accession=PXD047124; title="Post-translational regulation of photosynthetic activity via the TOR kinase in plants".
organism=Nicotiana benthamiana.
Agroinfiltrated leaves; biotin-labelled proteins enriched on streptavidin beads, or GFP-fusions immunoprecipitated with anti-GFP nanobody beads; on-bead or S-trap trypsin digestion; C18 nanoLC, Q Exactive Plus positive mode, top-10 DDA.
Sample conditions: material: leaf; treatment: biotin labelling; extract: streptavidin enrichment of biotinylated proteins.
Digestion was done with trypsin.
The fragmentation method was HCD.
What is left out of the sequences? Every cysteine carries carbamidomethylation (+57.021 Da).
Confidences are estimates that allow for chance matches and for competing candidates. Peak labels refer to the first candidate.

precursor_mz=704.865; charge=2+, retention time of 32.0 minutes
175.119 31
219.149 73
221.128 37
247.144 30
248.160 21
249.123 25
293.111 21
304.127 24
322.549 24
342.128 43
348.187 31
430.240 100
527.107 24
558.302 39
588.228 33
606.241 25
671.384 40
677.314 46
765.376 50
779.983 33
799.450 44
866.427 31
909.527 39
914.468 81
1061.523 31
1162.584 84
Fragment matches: 175.119 y1, 219.149 a2, 221.128 FT-28 internal, 247.144 b2, 249.123 FT internal, 348.187 b3, 430.240 y4, 558.302 y5, 671.384 y6, 799.450 y7, 914.468 y8, 1061.523 y9, 1162.584 y10
Proposed peptide: VFTFDQLQPSAR, confident, 99%
Chemical formula: C64H97N17O19
Theoretical neutral mass: 1407.7147 Da
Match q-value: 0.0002
Protein match: Protein GPR107-like (LOC104223954, A0A1U7W9B1)
Precursor neutral mass: 1407.715 Da